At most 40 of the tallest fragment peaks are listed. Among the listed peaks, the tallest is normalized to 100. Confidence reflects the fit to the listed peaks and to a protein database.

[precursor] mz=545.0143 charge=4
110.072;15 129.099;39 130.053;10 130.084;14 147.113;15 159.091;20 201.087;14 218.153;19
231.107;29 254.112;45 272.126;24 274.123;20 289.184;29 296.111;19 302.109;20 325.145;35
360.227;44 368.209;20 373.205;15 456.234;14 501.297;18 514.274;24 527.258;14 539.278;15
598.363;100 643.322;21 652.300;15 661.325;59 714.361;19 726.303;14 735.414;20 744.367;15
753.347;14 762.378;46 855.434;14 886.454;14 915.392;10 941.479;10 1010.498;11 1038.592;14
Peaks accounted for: y1 147.11, y2 218.15, y3 289.18, y4 360.23, y6 661.33, y7 762.38, b2 201.09, b3 272.13, y1-NH3 130.08, y6-H2O 643.32, y7-H2O 744.37, b3-H2O 254.11, b4-H2O 325.15, imm(W) 159.09
Peptide: EAAAADKKEAATEETDWAAAK
Certainty: probable
Modifications: none
Monoisotopic mass: 2176.0284 Da
Mass error: -0.1 ppm
Explained intensity: 43%
Bonds covered: 8 of 20
Measured neutral mass: 2176.028 Da
Order not fixed by the main ion series: E1-A2, A4-E14, D16-W17

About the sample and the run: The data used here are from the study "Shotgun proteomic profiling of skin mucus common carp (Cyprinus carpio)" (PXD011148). Organism(s): Cyprinus carpio. Mucus solubilized in urea/thiourea/CHAPS lysis buffer, sonicated; 1D SDS-PAGE, silver staining, in-gel trypsin digestion; nano-LC on a 25 cm PepMap C18 column, TripleTOF 5600+ with IDA library runs and SWATH quantification. Sample conditions: material: skin mucus; treatment: Ichthyophthirius multifiliis exposure by cohabitation; time: 9 days post-exposure; group: exposed 9 days. The digestion used trypsin. MS used: TripleTOF 5600.